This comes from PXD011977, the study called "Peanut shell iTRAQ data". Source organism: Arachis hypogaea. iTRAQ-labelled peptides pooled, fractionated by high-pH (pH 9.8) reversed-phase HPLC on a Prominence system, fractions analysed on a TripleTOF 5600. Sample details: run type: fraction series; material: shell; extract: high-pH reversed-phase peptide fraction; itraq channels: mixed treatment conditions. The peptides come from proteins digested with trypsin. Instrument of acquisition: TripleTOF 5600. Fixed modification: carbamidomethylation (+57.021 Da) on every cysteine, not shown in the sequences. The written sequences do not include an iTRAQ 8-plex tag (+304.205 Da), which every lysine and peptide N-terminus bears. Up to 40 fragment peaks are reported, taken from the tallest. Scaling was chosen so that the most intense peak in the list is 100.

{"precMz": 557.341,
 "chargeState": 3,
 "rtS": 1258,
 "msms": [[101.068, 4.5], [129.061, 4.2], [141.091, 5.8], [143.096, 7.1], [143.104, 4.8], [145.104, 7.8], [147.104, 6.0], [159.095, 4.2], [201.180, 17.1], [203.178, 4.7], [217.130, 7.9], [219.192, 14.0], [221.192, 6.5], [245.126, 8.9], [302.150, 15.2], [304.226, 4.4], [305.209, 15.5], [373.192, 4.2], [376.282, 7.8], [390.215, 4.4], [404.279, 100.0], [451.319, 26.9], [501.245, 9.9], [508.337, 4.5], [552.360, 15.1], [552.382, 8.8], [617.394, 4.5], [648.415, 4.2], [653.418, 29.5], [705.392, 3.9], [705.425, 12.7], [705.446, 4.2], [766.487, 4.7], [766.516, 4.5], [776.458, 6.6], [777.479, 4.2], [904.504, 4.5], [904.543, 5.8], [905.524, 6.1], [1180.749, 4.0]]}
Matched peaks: 217.130 int PF-CO | 245.126 int PF | 302.150 int PFG | 305.209 cleaved tag | 376.282 a1 | 404.279 b1 | 451.319 y1 | 501.245 int PFGAQ | 552.360 y2 | 653.418 y3 | 705.425 b4 | 766.487 y4 | 776.458 b5 | 904.504 b6
Candidate: VPFGAQITTK [99%]
Elemental formula: C63[13C]14H128N18[15N]2O20; Calculated mass: 1669.0024 Da; Matched intensity: 63%; Cleavages seen: 7 of 9; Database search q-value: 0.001; Neutral mass: 1669.001 Da; Order not shown by the fragments: P2-G4